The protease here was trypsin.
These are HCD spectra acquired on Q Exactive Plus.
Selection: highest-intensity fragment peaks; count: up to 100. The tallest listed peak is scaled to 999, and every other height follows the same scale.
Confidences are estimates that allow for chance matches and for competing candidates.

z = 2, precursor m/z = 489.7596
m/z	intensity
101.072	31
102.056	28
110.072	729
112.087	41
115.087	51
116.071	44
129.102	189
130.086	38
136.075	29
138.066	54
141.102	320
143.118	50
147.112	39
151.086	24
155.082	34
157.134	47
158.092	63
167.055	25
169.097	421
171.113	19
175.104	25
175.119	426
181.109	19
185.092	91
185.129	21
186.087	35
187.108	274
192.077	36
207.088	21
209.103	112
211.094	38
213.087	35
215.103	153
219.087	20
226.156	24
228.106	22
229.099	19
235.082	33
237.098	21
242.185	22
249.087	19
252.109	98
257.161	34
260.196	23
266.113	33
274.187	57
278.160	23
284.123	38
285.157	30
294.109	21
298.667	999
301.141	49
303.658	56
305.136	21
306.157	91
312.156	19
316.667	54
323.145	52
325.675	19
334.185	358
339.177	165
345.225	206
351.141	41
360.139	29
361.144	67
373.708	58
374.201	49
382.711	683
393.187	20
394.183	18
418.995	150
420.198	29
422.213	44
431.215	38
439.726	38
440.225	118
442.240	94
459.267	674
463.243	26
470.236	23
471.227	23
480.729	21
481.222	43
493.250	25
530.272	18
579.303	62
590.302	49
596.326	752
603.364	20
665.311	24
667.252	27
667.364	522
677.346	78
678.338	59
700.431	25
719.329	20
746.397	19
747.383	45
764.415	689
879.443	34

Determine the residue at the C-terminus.
That is arginine (R).

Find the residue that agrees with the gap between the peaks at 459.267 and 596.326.
Gap: 137.059 | Match: histidine (H) | Residue mass: 137.059

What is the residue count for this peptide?
9 residues in total.

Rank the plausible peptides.
1. VDPAHNAVR (very strong)

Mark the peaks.
110.072 (imm(H)), 112.087 (imm(R-NH3)), 141.102 (internal PA-CO), 143.118 (internal AV-CO), 158.092 (y1-NH3), 169.097 (internal PA), 171.113 (internal AV), 175.119 (y1), 181.109 (internal AH-CO), 185.092 (internal DP-CO), 186.087 (internal NA), 187.108 (a2), 209.103 (internal AH), 213.087 (internal DP), 215.103 (b2), 252.109 (internal HN), 257.161 (y2-NH3), 274.187 (y2), 284.123 (internal DPA), 285.157 (internal NAV), 298.667 (y5^2), 306.157 (internal PAH), 312.156 (b3), 323.145 (internal AHN), 325.675 (y6-NH3^2), 334.185 (y6^2), 345.225 (y3), 374.201 (y7-NH3^2), 382.711 (y7^2), 394.183 (internal AHNA), 420.198 (internal PAHN), 422.213 (internal HNAV), 431.215 (y8-H2O^2), 440.225 (y8^2), 442.240 (y4-NH3), 459.267 (y4), 579.303 (y5-NH3), 590.302 (internal PAHNAV), 596.326 (y5), 667.364 (y6), 747.383 (y7-NH3), 764.415 (y7), 879.443 (y8)